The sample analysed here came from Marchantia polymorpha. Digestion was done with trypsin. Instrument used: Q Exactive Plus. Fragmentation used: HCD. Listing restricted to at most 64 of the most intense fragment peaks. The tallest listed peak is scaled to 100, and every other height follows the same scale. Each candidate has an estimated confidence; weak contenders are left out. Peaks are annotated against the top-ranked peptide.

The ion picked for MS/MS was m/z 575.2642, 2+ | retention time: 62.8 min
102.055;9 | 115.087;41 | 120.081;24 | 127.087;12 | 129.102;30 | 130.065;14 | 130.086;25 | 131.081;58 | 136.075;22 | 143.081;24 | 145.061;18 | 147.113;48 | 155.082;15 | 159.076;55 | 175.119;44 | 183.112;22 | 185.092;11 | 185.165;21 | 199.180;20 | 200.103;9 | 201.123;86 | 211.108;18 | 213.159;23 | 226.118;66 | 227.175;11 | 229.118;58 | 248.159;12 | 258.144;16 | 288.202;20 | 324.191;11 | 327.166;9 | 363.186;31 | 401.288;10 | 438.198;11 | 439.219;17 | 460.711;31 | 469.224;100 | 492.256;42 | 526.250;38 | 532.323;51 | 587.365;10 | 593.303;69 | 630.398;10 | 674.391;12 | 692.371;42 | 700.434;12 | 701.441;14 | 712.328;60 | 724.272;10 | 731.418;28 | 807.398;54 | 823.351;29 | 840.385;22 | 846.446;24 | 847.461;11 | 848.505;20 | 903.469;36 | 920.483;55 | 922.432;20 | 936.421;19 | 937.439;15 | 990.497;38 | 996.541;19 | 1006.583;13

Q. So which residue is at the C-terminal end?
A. Residue: lysine (K).

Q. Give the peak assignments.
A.
* 102.055 = E immonium
* 129.102 = y(1)-H2O
* 130.086 = y(1)-NH3
* 136.075 = Y immonium
* 147.113 = y(1)
* 185.092 = a(2)
* 258.144 = y(2)-H2O
* 327.166 = internal-TPQ
* 363.186 = y(3)
* 438.198 = b(4)
* 460.711 = y(7)-NH3 2+
* 469.224 = y(7) 2+
* 526.250 = y(4)
* 712.328 = y(5)
* 840.385 = y(6)
* 937.439 = y(7)

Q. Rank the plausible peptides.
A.
1. [Gln->pyro-Glu]-QTPQWYSEK (prob. 0.99)
Probably co-isolated: EVLDVTGPYR [z=2] - y(1) 175.119, b(2) 229.118, y(4) 492.256, y(5) 593.303, y(6) 692.371, y(7) 807.398, y(8) 920.483